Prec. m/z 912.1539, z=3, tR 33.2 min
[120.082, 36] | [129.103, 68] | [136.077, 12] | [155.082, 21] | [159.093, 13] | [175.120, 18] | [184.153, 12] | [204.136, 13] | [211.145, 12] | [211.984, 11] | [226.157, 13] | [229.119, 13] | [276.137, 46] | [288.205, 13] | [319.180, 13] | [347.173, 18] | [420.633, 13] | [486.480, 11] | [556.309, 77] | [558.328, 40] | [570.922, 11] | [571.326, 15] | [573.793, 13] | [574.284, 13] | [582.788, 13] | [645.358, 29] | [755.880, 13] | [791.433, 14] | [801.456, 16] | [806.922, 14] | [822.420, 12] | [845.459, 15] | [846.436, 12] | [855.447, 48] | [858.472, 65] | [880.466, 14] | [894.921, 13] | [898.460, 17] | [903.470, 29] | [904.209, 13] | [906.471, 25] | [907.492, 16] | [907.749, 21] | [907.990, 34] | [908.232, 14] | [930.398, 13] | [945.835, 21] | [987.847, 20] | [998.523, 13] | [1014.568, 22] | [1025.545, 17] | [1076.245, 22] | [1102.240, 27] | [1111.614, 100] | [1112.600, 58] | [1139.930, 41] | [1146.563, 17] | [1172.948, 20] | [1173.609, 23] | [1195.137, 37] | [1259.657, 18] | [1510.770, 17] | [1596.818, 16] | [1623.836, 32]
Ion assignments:
* 204.136 = y2
* 558.328 = y6
* 645.358 = y7
* 801.456 = y9
* 858.472 = y10
* 1014.568 = y12
* 1111.614 = y13
* 556.309 = y13(2+)
* 880.466 = y19(2+)
* 276.137 = b3
* 347.173 = b4
* 1510.770 = b14
* 755.880 = b14(2+)
* 1623.836 = b15
* 129.103 = y1-H2O
* 1173.609 = b11-H2O
* 319.180 = a4
* 906.471 = precursor-NH3(3+)
* 120.082 = imm F
* 136.077 = imm Y
Likeliest peptide: AGFAPLYVRTDTMSLPGVGGVSPGTVGK, 0.90
Modified residues: none
Molecular formula: C122H196N32O37S
Calculated mass: 2733.4160 Da
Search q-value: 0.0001
Protein: Ferredoxin hydrogenase (DEACI_0834, A0A8S0WEJ3)

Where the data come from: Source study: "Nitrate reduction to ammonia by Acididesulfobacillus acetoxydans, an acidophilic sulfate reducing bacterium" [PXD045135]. Species sampled: Acididesulfobacillus acetoxydans. The sample: strain: DSM 29876; material: cells; medium: anoxic basal medium with glycerol and yeast extract; time: mid-exponential phase; treatment: sulfate as electron acceptor (20 mM sulfate). The peptides come from proteins digested with trypsin. How were the spectra acquired? On Orbitrap Exploris 480, using HCD.